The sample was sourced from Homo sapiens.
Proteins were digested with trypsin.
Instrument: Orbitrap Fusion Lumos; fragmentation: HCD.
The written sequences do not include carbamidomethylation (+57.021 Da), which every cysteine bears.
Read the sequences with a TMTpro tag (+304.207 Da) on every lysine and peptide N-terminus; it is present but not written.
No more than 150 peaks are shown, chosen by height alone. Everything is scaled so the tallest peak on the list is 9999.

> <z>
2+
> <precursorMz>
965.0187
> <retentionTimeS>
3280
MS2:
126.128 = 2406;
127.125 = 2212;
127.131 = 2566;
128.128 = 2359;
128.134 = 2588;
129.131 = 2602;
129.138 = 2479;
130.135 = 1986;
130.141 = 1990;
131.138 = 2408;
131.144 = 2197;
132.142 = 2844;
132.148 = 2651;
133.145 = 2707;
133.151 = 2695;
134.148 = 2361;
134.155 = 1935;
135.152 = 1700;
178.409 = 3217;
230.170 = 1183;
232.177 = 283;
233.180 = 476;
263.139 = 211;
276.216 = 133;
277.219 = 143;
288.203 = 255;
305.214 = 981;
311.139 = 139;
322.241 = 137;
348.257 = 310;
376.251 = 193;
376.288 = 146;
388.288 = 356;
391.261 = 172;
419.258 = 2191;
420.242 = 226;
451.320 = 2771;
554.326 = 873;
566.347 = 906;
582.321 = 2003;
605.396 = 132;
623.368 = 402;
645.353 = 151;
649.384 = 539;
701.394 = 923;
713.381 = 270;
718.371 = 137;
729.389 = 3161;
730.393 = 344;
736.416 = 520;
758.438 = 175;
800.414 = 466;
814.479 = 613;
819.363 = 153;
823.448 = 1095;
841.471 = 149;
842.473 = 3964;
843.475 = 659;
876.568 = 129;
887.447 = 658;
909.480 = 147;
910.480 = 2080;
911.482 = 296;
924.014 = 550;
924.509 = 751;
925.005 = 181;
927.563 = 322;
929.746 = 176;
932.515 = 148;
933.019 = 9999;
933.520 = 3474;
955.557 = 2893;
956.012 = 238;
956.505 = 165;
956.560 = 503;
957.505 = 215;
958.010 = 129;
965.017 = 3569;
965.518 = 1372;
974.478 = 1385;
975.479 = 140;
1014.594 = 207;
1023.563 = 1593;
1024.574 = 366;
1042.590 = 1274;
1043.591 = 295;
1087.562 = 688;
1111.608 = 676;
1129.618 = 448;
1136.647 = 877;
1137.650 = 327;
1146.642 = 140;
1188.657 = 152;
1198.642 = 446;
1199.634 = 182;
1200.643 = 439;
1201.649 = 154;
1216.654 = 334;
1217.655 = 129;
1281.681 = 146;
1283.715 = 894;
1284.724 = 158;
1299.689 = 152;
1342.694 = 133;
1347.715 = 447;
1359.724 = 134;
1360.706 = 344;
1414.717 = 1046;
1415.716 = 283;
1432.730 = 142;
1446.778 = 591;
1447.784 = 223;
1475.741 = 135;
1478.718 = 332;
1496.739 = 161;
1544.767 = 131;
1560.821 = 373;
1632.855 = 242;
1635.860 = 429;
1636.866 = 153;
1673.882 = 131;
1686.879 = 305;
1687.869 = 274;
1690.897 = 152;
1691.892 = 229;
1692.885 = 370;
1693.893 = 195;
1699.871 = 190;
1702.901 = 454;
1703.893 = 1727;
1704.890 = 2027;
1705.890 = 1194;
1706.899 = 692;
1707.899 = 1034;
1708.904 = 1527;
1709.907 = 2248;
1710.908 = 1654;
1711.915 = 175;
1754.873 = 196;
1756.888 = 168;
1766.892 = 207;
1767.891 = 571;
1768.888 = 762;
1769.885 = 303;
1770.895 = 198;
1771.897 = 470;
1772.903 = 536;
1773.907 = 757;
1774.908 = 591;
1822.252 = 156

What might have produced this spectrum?
NYFLLSSSM[Oxidation]DK 99%

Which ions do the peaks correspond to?
tag reporter at 126.128, tag reporter at 127.125, tag reporter at 127.131, tag reporter at 128.128, tag reporter at 128.134, tag reporter at 129.131, tag reporter at 129.138, tag reporter at 130.135, tag reporter at 130.141, tag reporter at 131.138, tag reporter at 131.144, tag reporter at 132.142, tag reporter at 132.148, tag reporter at 133.145, tag reporter at 133.151, tag reporter at 134.148, tag reporter at 134.155, tag reporter at 135.152, whole tag at 305.214, a(1) at 391.261, b(1) at 419.258, y(1) at 451.320, a(2) at 554.326, y(2) at 566.347, b(2) at 582.321, y(3)-CH4SO at 649.384, a(3) at 701.394, y(3) at 713.381, b(3) at 729.389, b(3) 13C at 730.393, y(4)-CH4SO at 736.416, y(4) at 800.414, a(4) at 814.479, y(5)-CH4SO at 823.448, b(4) at 842.473, b(4) 13C at 843.475, y(5) at 887.447, y(6)-CH4SO at 910.480, y(6)-CH4SO 13C at 911.482, a(5) at 927.563, precursor-CH4SO++ at 933.019, precursor-CH4SO++ 13C at 933.520, b(5) at 955.557, precursor-H2O++ at 956.012, precursor-H2O++ 13C at 956.505, b(5) 13C at 956.560, precursor++ at 965.017, precursor++ 13C at 965.518, y(6) at 974.478, y(6) 13C at 975.479, a(6) at 1014.594, y(7)-CH4SO at 1023.563, y(7)-CH4SO 13C at 1024.574, b(6) at 1042.590, b(6) 13C at 1043.591, y(7) at 1087.562, b(7)-H2O at 1111.608, b(7) at 1129.618, y(8)-CH4SO at 1136.647, y(8)-CH4SO 13C at 1137.650, a(8) at 1188.657, b(8)-H2O at 1198.642, y(8) at 1200.643, y(8) 13C at 1201.649, b(8) at 1216.654, b(8) 13C at 1217.655, y(9)-CH4SO at 1283.715, y(9)-CH4SO 13C at 1284.724, b(9)-CH4SO at 1299.689, y(9) at 1347.715, b(10)-CH4SO at 1414.717, b(10)-CH4SO 13C at 1415.716, y(10)-CH4SO at 1446.778, y(10)-CH4SO 13C at 1447.784, b(10) at 1478.718

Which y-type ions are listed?
y1, y2, y3, y4, y5, y6, y7, y8 and y9.

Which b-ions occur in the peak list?
b1, b2, b3, b4, b5, b6, b7, b8 and b10.

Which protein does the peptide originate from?
WD repeat-containing protein 44 (WDR44, Q5JSH3), residues 618 to 628.